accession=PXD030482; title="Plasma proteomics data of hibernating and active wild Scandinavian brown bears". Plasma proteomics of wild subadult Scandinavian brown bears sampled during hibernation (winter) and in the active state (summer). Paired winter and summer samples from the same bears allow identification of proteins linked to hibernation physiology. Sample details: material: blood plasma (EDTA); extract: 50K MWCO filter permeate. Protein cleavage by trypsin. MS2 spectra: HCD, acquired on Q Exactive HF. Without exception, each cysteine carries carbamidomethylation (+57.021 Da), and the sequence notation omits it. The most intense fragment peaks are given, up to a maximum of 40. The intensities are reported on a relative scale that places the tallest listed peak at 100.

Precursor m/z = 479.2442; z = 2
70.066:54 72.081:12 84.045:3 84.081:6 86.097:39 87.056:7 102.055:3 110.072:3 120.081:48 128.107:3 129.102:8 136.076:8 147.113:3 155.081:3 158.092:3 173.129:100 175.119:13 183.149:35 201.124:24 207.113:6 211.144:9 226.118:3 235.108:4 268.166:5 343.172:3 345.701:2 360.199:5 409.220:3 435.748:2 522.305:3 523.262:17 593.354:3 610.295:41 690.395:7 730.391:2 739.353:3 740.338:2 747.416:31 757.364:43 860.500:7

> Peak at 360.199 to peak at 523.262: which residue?
The two peaks differ by 163.063; this matches tyrosine (Y), residue mass 163.063.

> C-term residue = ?
Arginine (R).

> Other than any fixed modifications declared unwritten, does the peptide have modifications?
No.

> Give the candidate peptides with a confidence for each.
SLFSYNAR, 99%

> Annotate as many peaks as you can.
{"86.097": "immonium L/I", "87.056": "immonium N", "120.081": "immonium F", "136.076": "immonium Y", "158.092": "y1-17", "173.129": "a2", "175.119": "y1", "201.124": "b2", "207.113": "FS-28 internal", "235.108": "FS internal", "343.172": "y3-17", "360.199": "y3", "523.262": "y4", "610.295": "y5", "739.353": "y6-18", "740.338": "y6-17", "757.364": "y6"}

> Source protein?
Pentraxin family member (APCS, A0A452RBJ4, Ursus americanus), residues 67 to 74; it is shared, with other genes numbering 1.

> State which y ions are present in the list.
y1, y3, y4, y5 and y6.

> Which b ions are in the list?
b2.

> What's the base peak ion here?
The peak at m/z 173.129 belongs to a2, i.e. the first 2 residues (SL), charge 1+, minus CO.